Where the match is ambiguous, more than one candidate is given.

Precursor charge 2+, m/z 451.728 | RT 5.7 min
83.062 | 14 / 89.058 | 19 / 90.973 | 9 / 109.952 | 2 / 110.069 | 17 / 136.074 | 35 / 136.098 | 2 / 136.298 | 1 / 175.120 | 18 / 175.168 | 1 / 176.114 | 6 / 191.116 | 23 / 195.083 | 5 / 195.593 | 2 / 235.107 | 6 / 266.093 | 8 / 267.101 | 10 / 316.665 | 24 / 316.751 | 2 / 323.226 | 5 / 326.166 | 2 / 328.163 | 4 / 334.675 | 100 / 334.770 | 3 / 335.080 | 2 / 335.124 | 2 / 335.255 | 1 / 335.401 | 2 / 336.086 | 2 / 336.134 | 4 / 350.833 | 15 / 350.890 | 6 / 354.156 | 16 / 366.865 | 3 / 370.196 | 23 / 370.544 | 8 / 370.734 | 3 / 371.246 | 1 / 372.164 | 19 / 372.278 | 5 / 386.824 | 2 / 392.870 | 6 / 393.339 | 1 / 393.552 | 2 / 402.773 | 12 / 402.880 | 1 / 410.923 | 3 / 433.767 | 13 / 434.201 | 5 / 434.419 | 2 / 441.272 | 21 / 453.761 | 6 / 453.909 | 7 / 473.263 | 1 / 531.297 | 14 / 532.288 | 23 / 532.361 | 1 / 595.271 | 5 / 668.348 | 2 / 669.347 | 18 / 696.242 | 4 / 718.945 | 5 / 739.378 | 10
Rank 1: YAHEQVR, 0.75
Fragment ions: 110.069: immonium H, 136.074: immonium Y, 175.120: y1, 235.107: b2, 326.166: y5-NH3²⁺, 334.675: y5²⁺, 354.156: b3-H2O, 370.196: y6²⁺, 372.164: b3, 531.297: y4, 668.348: y5, 739.378: y6

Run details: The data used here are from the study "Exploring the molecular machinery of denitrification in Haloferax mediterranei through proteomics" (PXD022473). The analysed material came from Haloferax mediterranei ATCC 33500. Sample details: strain: R-4 (ATCC 33500); material: membrane fraction (detergent micelles); genotype: wild type; treatment: anaerobic with 50 mM nitrate (denitrifying); time: 6 days anaerobic incubation; medium: 20% salt water with 0.5% yeast extract; extract: Triton X-100 solubilised membrane proteins; method: reversed-phase peptide LC, positive ESI QTOF, Auto MS/MS. The sample was digested using trypsin. For these spectra the fragmentation method was CID.